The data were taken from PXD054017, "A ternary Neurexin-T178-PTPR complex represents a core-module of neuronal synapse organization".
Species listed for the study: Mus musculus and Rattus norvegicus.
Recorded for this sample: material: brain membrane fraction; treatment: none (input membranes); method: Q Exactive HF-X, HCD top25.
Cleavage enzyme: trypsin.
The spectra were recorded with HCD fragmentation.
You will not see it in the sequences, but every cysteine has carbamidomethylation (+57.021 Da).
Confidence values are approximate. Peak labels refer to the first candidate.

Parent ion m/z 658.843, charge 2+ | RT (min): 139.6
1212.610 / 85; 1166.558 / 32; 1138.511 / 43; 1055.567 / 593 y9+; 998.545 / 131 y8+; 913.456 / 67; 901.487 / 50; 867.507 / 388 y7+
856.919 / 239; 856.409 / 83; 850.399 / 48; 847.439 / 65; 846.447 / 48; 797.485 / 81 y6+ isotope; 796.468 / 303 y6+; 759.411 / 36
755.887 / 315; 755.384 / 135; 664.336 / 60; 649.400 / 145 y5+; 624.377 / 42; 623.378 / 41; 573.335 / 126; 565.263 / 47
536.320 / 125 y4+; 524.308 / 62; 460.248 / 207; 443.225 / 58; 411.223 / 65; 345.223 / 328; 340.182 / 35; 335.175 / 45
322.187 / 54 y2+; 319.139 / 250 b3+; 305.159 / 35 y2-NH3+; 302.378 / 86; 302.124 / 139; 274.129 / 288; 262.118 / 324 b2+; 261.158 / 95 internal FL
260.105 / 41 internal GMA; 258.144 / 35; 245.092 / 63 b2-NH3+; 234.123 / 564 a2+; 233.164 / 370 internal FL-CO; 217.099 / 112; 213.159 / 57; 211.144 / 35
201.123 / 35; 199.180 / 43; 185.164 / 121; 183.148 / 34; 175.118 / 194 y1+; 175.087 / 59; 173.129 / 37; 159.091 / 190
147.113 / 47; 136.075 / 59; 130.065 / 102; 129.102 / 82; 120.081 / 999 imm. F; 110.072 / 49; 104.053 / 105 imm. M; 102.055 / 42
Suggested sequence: NFGMAFLTLFR (99%)
Modified residues: none; Monoisotopic mass: 1315.6747 Da; Share of listed intensity explained: 55%; Bond coverage: 8 of 10; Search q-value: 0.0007; Residues whose order the peaks leave open: N1-F2, T8-L9